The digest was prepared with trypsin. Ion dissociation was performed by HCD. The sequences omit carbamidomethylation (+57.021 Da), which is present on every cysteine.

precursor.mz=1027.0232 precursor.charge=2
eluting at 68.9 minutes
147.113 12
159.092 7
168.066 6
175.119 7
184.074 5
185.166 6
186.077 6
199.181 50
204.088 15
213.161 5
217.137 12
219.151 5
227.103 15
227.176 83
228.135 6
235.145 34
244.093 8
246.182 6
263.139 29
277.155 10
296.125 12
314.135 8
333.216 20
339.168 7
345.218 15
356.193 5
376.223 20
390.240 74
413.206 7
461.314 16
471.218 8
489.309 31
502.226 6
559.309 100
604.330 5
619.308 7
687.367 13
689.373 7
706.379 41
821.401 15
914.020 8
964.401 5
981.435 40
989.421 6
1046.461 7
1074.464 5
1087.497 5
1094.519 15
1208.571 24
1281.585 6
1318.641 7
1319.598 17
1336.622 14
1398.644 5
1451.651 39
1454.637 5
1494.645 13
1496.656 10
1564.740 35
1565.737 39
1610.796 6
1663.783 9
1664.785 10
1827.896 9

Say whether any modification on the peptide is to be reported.
No, nothing to report.

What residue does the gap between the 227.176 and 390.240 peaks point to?
Gap of 163.064 observed, consistent with residue mass 163.063 for tyrosine (Y).

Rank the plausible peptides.
  LIYVLDQNLCDFPESVK (prob. 0.99)

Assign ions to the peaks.
147.113 → y1
246.182 → y2
333.216 → y3
559.309 → y5
706.379 → y6
821.401 → y7
981.435 → y8
1094.519 → y9
1208.571 → y10
1336.622 → y11
1451.651 → y12
1564.740 → y13
227.176 → b2
390.240 → b3
489.309 → b4
1319.598 → y11-NH3
199.181 → a2
461.314 → a4
185.166 → internal-VL-CO
213.161 → internal-VL
227.103 → internal-PE
228.135 → internal-NL
235.145 → internal-YV-CO
244.093 → internal-DQ
263.139 → internal-YV
277.155 → internal-IY
296.125 → internal-PES-H2O
314.135 → internal-PES
356.193 → internal-QNL
376.223 → internal-IYV
413.206 → internal-PESV
471.218 → internal-LDQN
1565.737 → y13 13C

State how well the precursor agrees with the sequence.
By calculation the m/z is 1027.0192, which means an error of +3.9 ppm.

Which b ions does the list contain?
b2, b3 and b4.